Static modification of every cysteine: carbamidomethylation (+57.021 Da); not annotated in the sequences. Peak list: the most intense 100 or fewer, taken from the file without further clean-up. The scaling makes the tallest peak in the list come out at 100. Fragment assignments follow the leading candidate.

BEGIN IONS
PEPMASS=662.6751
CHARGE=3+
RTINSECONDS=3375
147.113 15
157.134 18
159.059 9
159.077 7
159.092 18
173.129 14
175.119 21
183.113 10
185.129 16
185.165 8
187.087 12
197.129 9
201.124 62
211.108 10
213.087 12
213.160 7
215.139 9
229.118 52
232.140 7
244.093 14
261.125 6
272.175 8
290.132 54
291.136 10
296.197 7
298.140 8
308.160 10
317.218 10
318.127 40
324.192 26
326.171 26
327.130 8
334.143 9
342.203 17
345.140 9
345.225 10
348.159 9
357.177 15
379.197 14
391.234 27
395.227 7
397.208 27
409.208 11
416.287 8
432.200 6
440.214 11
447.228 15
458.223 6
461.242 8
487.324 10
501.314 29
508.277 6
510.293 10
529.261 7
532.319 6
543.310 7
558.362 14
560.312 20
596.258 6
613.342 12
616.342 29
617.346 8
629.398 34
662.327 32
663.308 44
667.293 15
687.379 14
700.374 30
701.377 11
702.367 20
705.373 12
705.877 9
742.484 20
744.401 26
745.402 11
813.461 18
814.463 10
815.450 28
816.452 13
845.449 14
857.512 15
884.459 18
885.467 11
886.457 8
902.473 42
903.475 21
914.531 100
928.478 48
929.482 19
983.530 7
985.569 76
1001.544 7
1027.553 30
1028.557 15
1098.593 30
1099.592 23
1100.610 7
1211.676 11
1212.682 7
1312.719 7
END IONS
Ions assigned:
175.119,y1 +R
613.342,y5
700.374,y6 +S
813.461,y7 +L
928.478,y8 +D
1027.553,y9 +V
1098.593,y10 +A
1211.676,y11 +L
1312.719,y12 +T
318.127,b2 +MW
290.132,a2
159.092,imm(W)
291.136,a2 M+1
701.377,y6 M+1
814.463,y7 M+1
929.482,y8 M+1
1028.557,y9 M+1
1099.592,y10 M+1
1212.682,y11 M+1
Matches:
1) MWIDQTLAVDLSSTHLR 99%
Bonds covered: 10 of 16
From protein: Probable nicotinate-nucleotide adenylyltransferase (nadD, Q0KD62)
Protein positions: 194-210
Protein's organism: Cupriavidus necator
Observed mass: 1985.003 Da

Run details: The sample analysed here came from Cupriavidus necator H16. Proteolysis: trypsin. MS2 spectra: HCD, acquired on Q Exactive HF.